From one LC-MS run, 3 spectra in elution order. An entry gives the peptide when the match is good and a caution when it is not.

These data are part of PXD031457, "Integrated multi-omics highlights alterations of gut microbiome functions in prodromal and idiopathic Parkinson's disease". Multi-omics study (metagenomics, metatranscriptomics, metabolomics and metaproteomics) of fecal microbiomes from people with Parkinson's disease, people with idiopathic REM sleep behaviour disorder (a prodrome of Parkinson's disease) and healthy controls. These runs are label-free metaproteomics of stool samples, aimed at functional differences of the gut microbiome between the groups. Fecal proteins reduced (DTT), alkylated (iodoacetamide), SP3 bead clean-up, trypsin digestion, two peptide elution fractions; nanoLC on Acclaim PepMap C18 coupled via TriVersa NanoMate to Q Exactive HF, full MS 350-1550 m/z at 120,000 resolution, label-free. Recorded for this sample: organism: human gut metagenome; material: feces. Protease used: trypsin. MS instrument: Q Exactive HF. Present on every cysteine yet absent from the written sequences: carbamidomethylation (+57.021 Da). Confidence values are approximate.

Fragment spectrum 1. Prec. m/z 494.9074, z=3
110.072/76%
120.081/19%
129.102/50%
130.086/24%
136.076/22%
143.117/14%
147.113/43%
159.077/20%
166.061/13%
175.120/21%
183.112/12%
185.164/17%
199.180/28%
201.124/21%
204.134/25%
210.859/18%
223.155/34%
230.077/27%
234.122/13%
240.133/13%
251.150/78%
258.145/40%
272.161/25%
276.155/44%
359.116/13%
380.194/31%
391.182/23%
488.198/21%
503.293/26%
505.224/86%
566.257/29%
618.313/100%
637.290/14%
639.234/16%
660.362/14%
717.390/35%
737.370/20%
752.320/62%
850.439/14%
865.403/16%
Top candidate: LHEGEADLINN[+0.9840]EK
Posterior probability: 0.99
Alternative assignments: n/a
Modifications: deamidation on N11; Elemental formula: C62H99N17O25; Calculated mass: 1481.6998 Da; Precursor error: +0.4 ppm; Explained intensity: 67%; Residues whose order the peaks leave open: L1-H2, G4-E5
Explained peaks:
110.072/76% "immonium H"
120.081/19% "?"
129.102/50% "y1-H2O"
130.086/24% "y1-NH3"
136.076/22% "?"
143.117/14% "?"
147.113/43% "y1"
159.077/20% "?"
166.061/13% "?"
175.120/21% "?"
183.112/12% "?"
185.164/17% "?"
199.180/28% "?"
201.124/21% "?"
204.134/25% "?"
210.859/18% "?"
223.155/34% "a2"
230.077/27% "internal NN[+0.9840]"
234.122/13% "?"
240.133/13% "?"
251.150/78% "b2"
258.145/40% "y2-H2O"
272.161/25% "?"
276.155/44% "y2"
359.116/13% "internal NN[+0.9840]E"
380.194/31% "b3"
391.182/23% "y3"
488.198/21% "y4-NH3"
503.293/26% "?"
505.224/86% "y4"
566.257/29% "b5"
618.313/100% "y5"
637.290/14% "b6"
639.234/16% "?"
660.362/14% "?"
717.390/35% "?"
737.370/20% "?"
752.320/62% "b7"
850.439/14% "?"
865.403/16% "b8"

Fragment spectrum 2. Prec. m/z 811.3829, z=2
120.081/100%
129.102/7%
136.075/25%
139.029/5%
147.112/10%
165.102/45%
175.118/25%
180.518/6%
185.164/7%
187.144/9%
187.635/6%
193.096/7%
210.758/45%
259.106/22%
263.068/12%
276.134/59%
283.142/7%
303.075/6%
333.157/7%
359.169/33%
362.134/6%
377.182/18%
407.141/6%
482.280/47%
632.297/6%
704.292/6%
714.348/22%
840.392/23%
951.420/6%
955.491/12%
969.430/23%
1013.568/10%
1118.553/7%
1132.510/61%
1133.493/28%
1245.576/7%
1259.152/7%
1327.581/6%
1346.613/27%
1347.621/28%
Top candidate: FQTLYENEN[+0.9840]GHIR
Posterior probability: 0.95
Alternative assignments: n/a
Modifications: deamidation on N9; Elemental formula: C71H104N20O24; Calculated mass: 1620.7532 Da; Precursor error: -1.2 ppm; Explained intensity: 63%; Residues whose order the peaks leave open: F1-Q2, N7-N9, G10-I12
Explained peaks:
120.081/100% "immonium F"
129.102/7% "?"
136.075/25% "immonium Y"
139.029/5% "?"
147.112/10% "?"
165.102/45% "?"
175.118/25% "y1"
180.518/6% "?"
185.164/7% "?"
187.144/9% "?"
187.635/6% "?"
193.096/7% "?"
210.758/45% "?"
259.106/22% "b2-NH3"
263.068/12% "?"
276.134/59% "b2"
283.142/7% "?"
303.075/6% "?"
333.157/7% "?"
359.169/33% "b3-H2O"
362.134/6% "?"
377.182/18% "b3"
407.141/6% "?"
482.280/47% "y4"
632.297/6% "?"
704.292/6% "?"
714.348/22% "?"
840.392/23% "y7"
951.420/6% "y8-H2O"
955.491/12% "?"
969.430/23% "y8"
1013.568/10% "?"
1118.553/7% "?"
1132.510/61% "y9"
1133.493/28% "?"
1245.576/7% "y10"
1259.152/7% "?"
1327.581/6% "?"
1346.613/27% "y11"
1347.621/28% "y11 isotope"

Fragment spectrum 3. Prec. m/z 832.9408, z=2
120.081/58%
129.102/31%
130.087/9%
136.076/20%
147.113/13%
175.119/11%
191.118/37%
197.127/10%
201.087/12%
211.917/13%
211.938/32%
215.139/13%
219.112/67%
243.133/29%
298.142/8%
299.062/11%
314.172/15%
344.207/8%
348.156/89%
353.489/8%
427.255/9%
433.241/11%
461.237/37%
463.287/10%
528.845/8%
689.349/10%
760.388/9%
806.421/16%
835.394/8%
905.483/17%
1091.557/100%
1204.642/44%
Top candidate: FAELLGEVVT[+27.9949]DSTKK
Posterior probability: 0.75
Alternative assignments: FAELLGEVVTDS[+27.9949]TKK (confidence 0.05)
Explained peaks for the leading candidate:
120.081/58% "immonium F"
129.102/31% "y1-H2O"
130.087/9% "y1-NH3"
136.076/20% "?"
147.113/13% "y1"
175.119/11% "?"
191.118/37% "a2"
197.127/10% "?"
201.087/12% "internal AE"
211.917/13% "?"
211.938/32% "?"
215.139/13% "internal EL-CO"
219.112/67% "b2"
243.133/29% "internal EL"
298.142/8% "?"
299.062/11% "?"
314.172/15% "internal AEL"
344.207/8% "?"
348.156/89% "b3"
353.489/8% "?"
427.255/9% "internal AELL"
433.241/11% "a4"
461.237/37% "b4"
463.287/10% "y4"
528.845/8% "?"
689.349/10% "y6-H2O"
760.388/9% "b7"
806.421/16% "y7"
835.394/8% "?"
905.483/17% "y8"
1091.557/100% "y10"
1204.642/44% "y11"